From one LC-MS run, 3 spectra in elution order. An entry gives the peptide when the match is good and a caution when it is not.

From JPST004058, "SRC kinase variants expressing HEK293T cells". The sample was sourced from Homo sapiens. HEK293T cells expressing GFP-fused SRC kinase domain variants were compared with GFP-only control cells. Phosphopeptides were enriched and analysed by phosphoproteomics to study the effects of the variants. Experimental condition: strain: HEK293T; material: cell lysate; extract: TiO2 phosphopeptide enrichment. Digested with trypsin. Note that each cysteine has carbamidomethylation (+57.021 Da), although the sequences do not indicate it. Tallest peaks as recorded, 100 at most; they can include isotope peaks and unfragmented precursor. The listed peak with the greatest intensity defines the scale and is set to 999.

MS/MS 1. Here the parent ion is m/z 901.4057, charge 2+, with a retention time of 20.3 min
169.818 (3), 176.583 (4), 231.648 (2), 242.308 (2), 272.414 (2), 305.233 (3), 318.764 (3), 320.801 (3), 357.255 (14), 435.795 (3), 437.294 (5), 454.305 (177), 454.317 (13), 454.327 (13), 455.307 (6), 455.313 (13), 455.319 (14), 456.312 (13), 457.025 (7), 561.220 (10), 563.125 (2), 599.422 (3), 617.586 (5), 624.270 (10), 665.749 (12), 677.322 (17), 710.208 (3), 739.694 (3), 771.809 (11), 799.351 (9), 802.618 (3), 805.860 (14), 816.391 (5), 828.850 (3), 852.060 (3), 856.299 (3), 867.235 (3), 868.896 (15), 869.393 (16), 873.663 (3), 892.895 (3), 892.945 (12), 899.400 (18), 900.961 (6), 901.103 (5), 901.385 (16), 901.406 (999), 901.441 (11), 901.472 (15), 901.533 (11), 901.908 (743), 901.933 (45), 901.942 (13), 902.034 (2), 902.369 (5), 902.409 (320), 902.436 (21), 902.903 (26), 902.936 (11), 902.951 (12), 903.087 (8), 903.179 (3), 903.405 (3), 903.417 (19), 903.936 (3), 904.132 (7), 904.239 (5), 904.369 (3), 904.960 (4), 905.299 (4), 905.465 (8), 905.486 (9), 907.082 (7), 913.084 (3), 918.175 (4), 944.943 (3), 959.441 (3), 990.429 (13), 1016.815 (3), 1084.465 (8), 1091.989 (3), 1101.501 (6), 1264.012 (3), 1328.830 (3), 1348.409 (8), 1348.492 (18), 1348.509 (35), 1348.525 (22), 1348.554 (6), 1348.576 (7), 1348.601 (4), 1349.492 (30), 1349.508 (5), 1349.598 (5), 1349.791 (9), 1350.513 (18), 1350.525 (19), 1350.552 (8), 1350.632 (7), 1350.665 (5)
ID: SSQEEVRSY(+79.97)SDPPLK - favoured; else SSQEEVRSYS(+79.97)DPPLK - outside chance
Protein match: Heterogeneous nuclear ribonucleoprotein F (HNRNPF, P52597)
Identified fragments for the leading candidate: y(3) = 357.26, y(4) = 454.31, y(4) M+1 = 455.31, b(5) = 561.22, b(11)-H2O++ = 665.75, y(11)-NH3++ = 677.32, b(13)++ = 771.81, b(7)-NH3 = 799.35, y(13)-NH3++ = 805.86, b(7) = 816.39, precursor-NH3++ = 892.90, y(7) = 899.40, precursor++ = 901.41, b(11) = 1348.51

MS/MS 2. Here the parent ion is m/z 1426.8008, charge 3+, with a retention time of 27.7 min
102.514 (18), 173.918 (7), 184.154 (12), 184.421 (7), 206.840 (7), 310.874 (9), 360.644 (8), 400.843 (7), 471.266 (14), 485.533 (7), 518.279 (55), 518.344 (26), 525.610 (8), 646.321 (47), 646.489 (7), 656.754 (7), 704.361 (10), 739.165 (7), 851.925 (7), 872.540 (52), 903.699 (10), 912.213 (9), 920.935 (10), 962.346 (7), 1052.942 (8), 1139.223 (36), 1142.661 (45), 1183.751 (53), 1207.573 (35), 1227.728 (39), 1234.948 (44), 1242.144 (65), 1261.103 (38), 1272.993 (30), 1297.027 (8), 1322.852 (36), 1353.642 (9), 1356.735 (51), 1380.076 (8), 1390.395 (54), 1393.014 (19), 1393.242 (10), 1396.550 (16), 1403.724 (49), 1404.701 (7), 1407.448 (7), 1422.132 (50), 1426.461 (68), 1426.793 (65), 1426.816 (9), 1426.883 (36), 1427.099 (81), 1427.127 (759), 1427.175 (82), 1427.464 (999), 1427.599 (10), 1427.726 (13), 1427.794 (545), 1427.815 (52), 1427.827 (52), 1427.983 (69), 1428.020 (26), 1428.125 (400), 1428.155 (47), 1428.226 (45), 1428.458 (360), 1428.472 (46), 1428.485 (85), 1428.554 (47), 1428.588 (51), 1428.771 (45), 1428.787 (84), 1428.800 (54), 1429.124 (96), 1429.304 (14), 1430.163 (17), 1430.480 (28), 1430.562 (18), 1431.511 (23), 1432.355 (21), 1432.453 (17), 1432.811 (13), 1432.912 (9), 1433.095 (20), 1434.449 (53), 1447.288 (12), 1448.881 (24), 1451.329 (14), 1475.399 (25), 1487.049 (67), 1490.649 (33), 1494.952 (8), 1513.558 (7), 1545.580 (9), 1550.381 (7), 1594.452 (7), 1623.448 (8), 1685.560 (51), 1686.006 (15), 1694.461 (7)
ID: none found

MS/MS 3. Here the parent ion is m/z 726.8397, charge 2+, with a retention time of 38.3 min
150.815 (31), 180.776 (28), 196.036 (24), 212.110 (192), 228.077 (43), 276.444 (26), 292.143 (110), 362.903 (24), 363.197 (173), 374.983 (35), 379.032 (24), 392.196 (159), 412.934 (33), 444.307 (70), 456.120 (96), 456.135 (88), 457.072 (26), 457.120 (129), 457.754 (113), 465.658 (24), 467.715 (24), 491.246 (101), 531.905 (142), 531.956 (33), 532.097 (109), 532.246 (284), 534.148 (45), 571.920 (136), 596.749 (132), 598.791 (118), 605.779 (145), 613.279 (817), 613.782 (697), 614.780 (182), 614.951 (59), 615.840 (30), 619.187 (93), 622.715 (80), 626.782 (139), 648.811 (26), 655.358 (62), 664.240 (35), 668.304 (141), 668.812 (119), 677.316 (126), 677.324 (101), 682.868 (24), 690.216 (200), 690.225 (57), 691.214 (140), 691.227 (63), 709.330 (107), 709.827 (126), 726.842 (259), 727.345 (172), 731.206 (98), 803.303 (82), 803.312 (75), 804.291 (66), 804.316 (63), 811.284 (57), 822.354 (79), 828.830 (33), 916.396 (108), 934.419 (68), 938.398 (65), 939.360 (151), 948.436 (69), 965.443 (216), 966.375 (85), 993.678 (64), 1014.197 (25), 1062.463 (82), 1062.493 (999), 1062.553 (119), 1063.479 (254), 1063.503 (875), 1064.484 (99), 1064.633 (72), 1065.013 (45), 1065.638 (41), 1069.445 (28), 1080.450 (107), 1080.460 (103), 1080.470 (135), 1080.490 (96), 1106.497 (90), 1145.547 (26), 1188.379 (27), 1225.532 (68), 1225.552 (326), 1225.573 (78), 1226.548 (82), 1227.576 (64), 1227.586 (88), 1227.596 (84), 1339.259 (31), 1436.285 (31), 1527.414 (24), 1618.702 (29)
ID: unidentified